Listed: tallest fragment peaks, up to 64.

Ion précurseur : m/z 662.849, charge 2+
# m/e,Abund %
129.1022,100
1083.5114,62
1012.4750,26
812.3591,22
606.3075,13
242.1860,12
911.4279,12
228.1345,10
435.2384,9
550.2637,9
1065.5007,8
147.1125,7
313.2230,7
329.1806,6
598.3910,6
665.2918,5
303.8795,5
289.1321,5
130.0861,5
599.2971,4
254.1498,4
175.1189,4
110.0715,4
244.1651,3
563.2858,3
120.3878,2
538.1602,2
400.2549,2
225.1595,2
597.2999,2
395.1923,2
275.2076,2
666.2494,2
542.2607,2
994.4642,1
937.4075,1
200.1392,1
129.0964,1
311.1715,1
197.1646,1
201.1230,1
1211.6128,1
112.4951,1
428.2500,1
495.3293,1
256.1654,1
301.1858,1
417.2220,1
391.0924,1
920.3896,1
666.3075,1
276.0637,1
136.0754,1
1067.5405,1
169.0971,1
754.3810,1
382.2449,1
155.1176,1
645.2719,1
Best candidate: IKATVFDDC(cam)KK - 99%
Mods: carbamidomethylation on C9; Chemical formula: C58H97N15O18S; Calculated mass: 1323.6857 Da; Cleavages seen: 10 of 10; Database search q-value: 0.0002; From protein: Syntaxin-binding protein 3 (STXBP3, O00186); Species: Homo sapiens; Order not shown by the fragments: none
Fragment assignments: 129.1022 -> y1-18; 130.0861 -> y1-17; 147.1125 -> y1; 200.1392 -> internal KA; 201.1230 -> internal TV; 225.1595 -> b2-17; 242.1860 -> b2; 275.2076 -> y2; 276.0637 -> internal DC(cam); 289.1321 -> internal C(cam)K; 301.1858 -> internal KAT; 313.2230 -> b3; 391.0924 -> internal DDC(cam); 400.2549 -> internal KATV; 435.2384 -> y3; 495.3293 -> b5-18; 538.1602 -> internal FDDC(cam); 542.2607 -> y9^2+; 550.2637 -> y4; 597.2999 -> y10-18^2+; 606.3075 -> y10^2+; 665.2918 -> y5; 812.3591 -> y6; 911.4279 -> y7; 994.4642 -> y8-18; 1012.4750 -> y8; 1065.5007 -> y9-18; 1083.5114 -> y9; 1211.6128 -> y10

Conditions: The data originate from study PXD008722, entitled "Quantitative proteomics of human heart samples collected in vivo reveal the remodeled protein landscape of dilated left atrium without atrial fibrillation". Taxonomy: Homo sapiens. The sample: material: right atrium biopsy; clinical group: mitral valve regurgitation; fraction: 1. Enzyme used for proteolysis: trypsin. Tandem mass spectra were obtained on Q Exactive by means of HCD fragmentation.